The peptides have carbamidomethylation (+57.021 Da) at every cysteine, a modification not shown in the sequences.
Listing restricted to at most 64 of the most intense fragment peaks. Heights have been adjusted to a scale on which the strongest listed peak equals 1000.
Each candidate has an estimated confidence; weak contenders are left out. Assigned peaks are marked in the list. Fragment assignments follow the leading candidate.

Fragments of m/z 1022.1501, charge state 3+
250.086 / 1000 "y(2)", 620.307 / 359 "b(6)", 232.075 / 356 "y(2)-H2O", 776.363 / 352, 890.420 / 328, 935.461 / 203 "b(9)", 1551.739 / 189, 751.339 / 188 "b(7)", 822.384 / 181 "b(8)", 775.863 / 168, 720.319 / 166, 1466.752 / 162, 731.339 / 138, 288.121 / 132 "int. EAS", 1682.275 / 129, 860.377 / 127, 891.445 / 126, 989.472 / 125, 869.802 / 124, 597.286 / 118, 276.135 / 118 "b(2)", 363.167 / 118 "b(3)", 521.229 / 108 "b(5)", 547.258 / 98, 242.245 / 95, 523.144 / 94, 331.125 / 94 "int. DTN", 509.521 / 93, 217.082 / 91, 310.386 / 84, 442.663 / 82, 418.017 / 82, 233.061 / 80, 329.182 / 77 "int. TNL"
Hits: {"FQSSAVMALQEASEAYLVGLFEDTNLCA": "90%"}
Modified residues: only the fixed ones; Chemical formula: C134H206N32O46S2; Calculated monoisotopic mass: 3063.4205 Da; Mass error: +2.6 ppm; Termini: one end was not made by the enzyme

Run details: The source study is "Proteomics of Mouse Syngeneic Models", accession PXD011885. Sample from Mus musculus. The peptides result from digestion with trypsin. Instrument and fragmentation method: Q Exactive, HCD.